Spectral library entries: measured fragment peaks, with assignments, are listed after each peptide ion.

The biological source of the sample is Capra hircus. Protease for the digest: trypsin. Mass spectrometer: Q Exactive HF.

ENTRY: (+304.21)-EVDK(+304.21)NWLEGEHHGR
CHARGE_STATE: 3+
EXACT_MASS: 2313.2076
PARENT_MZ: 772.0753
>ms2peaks
m/z: 105.856, abundance: 14
m/z: 110.072, abundance: 95, id: Imm-H
m/z: 139.087, abundance: 15
m/z: 141.093, abundance: 23
m/z: 143.109, abundance: 16
m/z: 145.101, abundance: 43
m/z: 147.109, abundance: 37
m/z: 149.116, abundance: 18
m/z: 159.091, abundance: 26, id: Imm-W
m/z: 163.111, abundance: 16
m/z: 165.118, abundance: 21
m/z: 171.077, abundance: 20
m/z: 171.264, abundance: 18
m/z: 175.119, abundance: 37, id: y1
m/z: 201.182, abundance: 94
m/z: 203.184, abundance: 63
m/z: 205.190, abundance: 27
m/z: 219.192, abundance: 39
m/z: 221.195, abundance: 43
m/z: 232.140, abundance: 35, id: y2
m/z: 275.127, abundance: 18, id: internal-HH
m/z: 317.139, abundance: 16
m/z: 352.175, abundance: 16, id: y3-NH3
m/z: 369.200, abundance: 32, id: y3
m/z: 434.254, abundance: 100, id: b1
m/z: 451.801, abundance: 15
m/z: 506.260, abundance: 62, id: y4
m/z: 533.318, abundance: 19, id: b2
m/z: 597.843, abundance: 26, id: b5²⁺
m/z: 648.351, abundance: 48, id: b3
m/z: 690.879, abundance: 20, id: b6²⁺
m/z: 692.330, abundance: 47, id: y6
m/z: 693.308, abundance: 16
m/z: 803.364, abundance: 16, id: y7-H2O
m/z: 821.369, abundance: 53, id: y7
m/z: 852.591, abundance: 16
m/z: 934.447, abundance: 51, id: y8
m/z: 1005.510, abundance: 49
m/z: 1120.514, abundance: 18, id: y9
m/z: 1234.552, abundance: 17, id: y10
m/z: 1362.675, abundance: 19
Match confidence: almost certain

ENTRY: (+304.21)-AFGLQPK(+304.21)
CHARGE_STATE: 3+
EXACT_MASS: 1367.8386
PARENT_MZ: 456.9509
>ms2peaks
m/z: 101.071, abundance: 47, id: Imm-Q
m/z: 101.079, abundance: 3
m/z: 129.066, abundance: 3
m/z: 129.103, abundance: 5
m/z: 130.087, abundance: 3
m/z: 139.087, abundance: 7
m/z: 141.092, abundance: 14
m/z: 143.106, abundance: 4
m/z: 143.118, abundance: 8, id: internal-GL-CO
m/z: 145.101, abundance: 8
m/z: 147.109, abundance: 19
m/z: 149.116, abundance: 7
m/z: 153.107, abundance: 12
m/z: 157.097, abundance: 3
m/z: 159.104, abundance: 5
m/z: 160.088, abundance: 3
m/z: 163.112, abundance: 3
m/z: 165.118, abundance: 3
m/z: 171.113, abundance: 4, id: internal-GL
m/z: 181.097, abundance: 6
m/z: 199.100, abundance: 3
m/z: 201.105, abundance: 3
m/z: 201.183, abundance: 22
m/z: 203.184, abundance: 18
m/z: 205.190, abundance: 9
m/z: 209.093, abundance: 4
m/z: 213.115, abundance: 3
m/z: 215.122, abundance: 4
m/z: 219.193, abundance: 16
m/z: 221.194, abundance: 15
m/z: 223.201, abundance: 8
m/z: 227.409, abundance: 3
m/z: 227.437, abundance: 3
m/z: 231.126, abundance: 3
m/z: 233.134, abundance: 3
m/z: 274.687, abundance: 23, id: y2²⁺
m/z: 282.173, abundance: 3
m/z: 284.179, abundance: 3
m/z: 290.673, abundance: 4
m/z: 304.224, abundance: 6
m/z: 305.208, abundance: 16, id: whole tag
m/z: 322.235, abundance: 2
m/z: 328.172, abundance: 2
m/z: 329.713, abundance: 8
m/z: 343.185, abundance: 5
m/z: 344.186, abundance: 12
m/z: 348.251, abundance: 8, id: a1
m/z: 375.243, abundance: 3
m/z: 376.246, abundance: 63, id: b1
m/z: 404.275, abundance: 2
m/z: 418.292, abundance: 11
m/z: 451.314, abundance: 43, id: y1
m/z: 461.298, abundance: 3
m/z: 495.322, abundance: 11, id: a2
m/z: 517.361, abundance: 2
m/z: 523.314, abundance: 25, id: b2
m/z: 548.367, abundance: 48, id: y2
m/z: 552.339, abundance: 6, id: a3
m/z: 579.338, abundance: 5
m/z: 580.335, abundance: 100, id: b3
m/z: 659.399, abundance: 4, id: y3-NH3
m/z: 665.425, abundance: 9, id: a4
m/z: 693.420, abundance: 10, id: b4
m/z: 710.448, abundance: 3
Match confidence: almost certain

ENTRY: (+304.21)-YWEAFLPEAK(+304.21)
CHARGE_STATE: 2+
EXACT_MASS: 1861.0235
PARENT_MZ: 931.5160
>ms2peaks
m/z: 102.055, abundance: 8, id: Imm-E
m/z: 110.072, abundance: 26
m/z: 122.429, abundance: 7
m/z: 126.320, abundance: 7
m/z: 136.075, abundance: 9, id: Imm-Y
m/z: 136.087, abundance: 18
m/z: 139.087, abundance: 20
m/z: 141.093, abundance: 26
m/z: 141.104, abundance: 13
m/z: 143.105, abundance: 8
m/z: 145.101, abundance: 27
m/z: 147.109, abundance: 51
m/z: 149.116, abundance: 10
m/z: 156.046, abundance: 8
m/z: 159.104, abundance: 13
m/z: 163.111, abundance: 15
m/z: 168.043, abundance: 9
m/z: 171.364, abundance: 8
m/z: 171.381, abundance: 9
m/z: 175.119, abundance: 13
m/z: 201.181, abundance: 69
m/z: 203.184, abundance: 48
m/z: 205.191, abundance: 29
m/z: 219.192, abundance: 31
m/z: 221.195, abundance: 30
m/z: 223.200, abundance: 11
m/z: 227.102, abundance: 13, id: internal-PE
m/z: 227.414, abundance: 25
m/z: 268.325, abundance: 7
m/z: 298.142, abundance: 15
m/z: 305.211, abundance: 27, id: whole tag
m/z: 316.130, abundance: 10, id: internal-WE
m/z: 322.150, abundance: 11
m/z: 387.162, abundance: 11, id: internal-WEA
m/z: 398.522, abundance: 8
m/z: 413.195, abundance: 13
m/z: 440.278, abundance: 37, id: a1
m/z: 451.316, abundance: 37, id: y1
m/z: 468.272, abundance: 100, id: b1
m/z: 488.233, abundance: 8
m/z: 495.473, abundance: 8
m/z: 512.252, abundance: 13
m/z: 522.352, abundance: 30, id: y2
m/z: 528.266, abundance: 8
m/z: 530.267, abundance: 13
m/z: 626.360, abundance: 20, id: a2
m/z: 654.349, abundance: 24, id: b2
m/z: 748.444, abundance: 71, id: y4
m/z: 755.393, abundance: 15, id: a3
m/z: 783.395, abundance: 61, id: b3
m/z: 854.428, abundance: 85, id: b4
m/z: 973.511, abundance: 25
m/z: 1001.502, abundance: 68, id: b5
m/z: 1008.582, abundance: 8, id: y6
m/z: 1086.599, abundance: 8
m/z: 1114.586, abundance: 18, id: b6
m/z: 1809.685, abundance: 8
Match confidence: almost certain

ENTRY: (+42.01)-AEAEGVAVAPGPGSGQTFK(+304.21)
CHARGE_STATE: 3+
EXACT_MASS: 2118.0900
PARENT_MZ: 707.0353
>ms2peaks
m/z: 101.071, abundance: 16, id: Imm-Q
m/z: 102.055, abundance: 66, id: Imm-E
m/z: 110.071, abundance: 52
m/z: 127.087, abundance: 24
m/z: 129.103, abundance: 28
m/z: 136.076, abundance: 38
m/z: 139.086, abundance: 36
m/z: 141.091, abundance: 17
m/z: 141.103, abundance: 42
m/z: 145.100, abundance: 25
m/z: 147.109, abundance: 45
m/z: 149.117, abundance: 24
m/z: 155.081, abundance: 54
m/z: 157.098, abundance: 17
m/z: 163.112, abundance: 14
m/z: 165.117, abundance: 15
m/z: 169.098, abundance: 22
m/z: 175.119, abundance: 34
m/z: 201.087, abundance: 37
m/z: 201.182, abundance: 65
m/z: 203.184, abundance: 45
m/z: 205.190, abundance: 35
m/z: 211.143, abundance: 15
m/z: 219.192, abundance: 62
m/z: 221.194, abundance: 38
m/z: 223.201, abundance: 20
m/z: 227.435, abundance: 16
m/z: 228.136, abundance: 16, id: internal-GVA
m/z: 235.120, abundance: 35
m/z: 243.098, abundance: 100, id: b2
m/z: 244.097, abundance: 16
m/z: 258.109, abundance: 35, id: internal-AEG
m/z: 305.209, abundance: 44
m/z: 314.135, abundance: 98, id: b3
m/z: 324.229, abundance: 17
m/z: 369.257, abundance: 15
m/z: 434.256, abundance: 25
m/z: 443.176, abundance: 31, id: b4
m/z: 451.315, abundance: 94, id: y1
m/z: 461.293, abundance: 33
m/z: 461.790, abundance: 35
m/z: 489.273, abundance: 28
m/z: 500.200, abundance: 72, id: b5
m/z: 501.197, abundance: 14
m/z: 522.354, abundance: 33
m/z: 563.313, abundance: 16, id: y8²⁺
m/z: 563.814, abundance: 21, id: y8²⁺ M+1
m/z: 575.859, abundance: 15
m/z: 592.330, abundance: 17
m/z: 598.384, abundance: 23, id: y2
m/z: 599.266, abundance: 23, id: b6
m/z: 618.390, abundance: 15
m/z: 640.352, abundance: 16, id: y10²⁺
m/z: 640.852, abundance: 23, id: y10²⁺ M+1
m/z: 642.397, abundance: 46
m/z: 664.424, abundance: 16
m/z: 681.939, abundance: 15
m/z: 699.434, abundance: 21, id: y3
m/z: 726.362, abundance: 16
m/z: 810.488, abundance: 16
m/z: 964.430, abundance: 29
m/z: 1110.499, abundance: 45
m/z: 1272.609, abundance: 19
m/z: 1280.702, abundance: 14
Match confidence: almost certain